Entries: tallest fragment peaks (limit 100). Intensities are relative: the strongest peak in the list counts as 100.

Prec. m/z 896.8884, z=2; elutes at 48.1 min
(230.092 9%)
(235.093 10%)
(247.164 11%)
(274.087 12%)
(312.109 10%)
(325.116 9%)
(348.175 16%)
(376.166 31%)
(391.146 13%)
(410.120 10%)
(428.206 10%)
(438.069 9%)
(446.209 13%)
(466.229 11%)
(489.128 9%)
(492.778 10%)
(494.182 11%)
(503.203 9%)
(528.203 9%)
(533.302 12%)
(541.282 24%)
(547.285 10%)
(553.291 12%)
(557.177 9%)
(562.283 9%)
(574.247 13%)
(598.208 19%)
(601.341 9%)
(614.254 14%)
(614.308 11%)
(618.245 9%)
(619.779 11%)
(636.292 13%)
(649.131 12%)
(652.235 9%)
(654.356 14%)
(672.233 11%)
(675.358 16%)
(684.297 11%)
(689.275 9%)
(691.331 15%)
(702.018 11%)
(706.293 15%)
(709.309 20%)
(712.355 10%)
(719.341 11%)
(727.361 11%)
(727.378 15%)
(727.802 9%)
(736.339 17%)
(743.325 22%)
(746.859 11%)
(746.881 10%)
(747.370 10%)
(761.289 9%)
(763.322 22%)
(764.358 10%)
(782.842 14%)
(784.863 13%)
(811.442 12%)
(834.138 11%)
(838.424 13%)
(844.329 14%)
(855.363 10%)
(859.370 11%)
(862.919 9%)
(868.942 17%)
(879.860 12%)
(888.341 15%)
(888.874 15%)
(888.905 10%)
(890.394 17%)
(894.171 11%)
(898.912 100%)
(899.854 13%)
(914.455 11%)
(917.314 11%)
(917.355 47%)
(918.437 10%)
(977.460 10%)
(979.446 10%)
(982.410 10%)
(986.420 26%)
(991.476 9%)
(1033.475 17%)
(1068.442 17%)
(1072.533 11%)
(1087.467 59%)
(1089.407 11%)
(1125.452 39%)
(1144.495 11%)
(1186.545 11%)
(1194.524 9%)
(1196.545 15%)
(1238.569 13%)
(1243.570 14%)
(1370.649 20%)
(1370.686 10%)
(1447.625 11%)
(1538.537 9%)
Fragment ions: 743.325 (y6); 917.355 (y7 +C(+71.04)); 1087.467 (y9 +GI); 1186.545 (y10 +V); 1243.570 (y11 +G); 709.309 (y12(2+) +C(+71.04)); 782.842 (y13(2+) +F); 376.166 (b3 +NNF); 706.293 (b6 +C(+71.04)GV); 763.322 (b7 +G); 689.275 (b6-NH3); 859.370 (b8-NH3)
Ranked matches: {"NNFC(+71.04)GVGIC(+71.04)YGSM(+15.99)NR": "very strong"}
Modifications: propionamide on C4, propionamide on C9 and oxidation on M13
Molecular formula: C73H113N23O24S3
Theoretical neutral mass: 1791.7491 Da
Precursor error: +7.3 ppm
Intensity explained: 19%
Bonds covered: 8 of 14
Organism: Homo sapiens
Residues the ladder does not order: Y10-R15

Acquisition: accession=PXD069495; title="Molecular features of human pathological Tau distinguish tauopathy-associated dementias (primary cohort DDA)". In terms of species, the sample is from Homo sapiens. The protease used was trypsin. Instrument of acquisition: timsTOF Pro.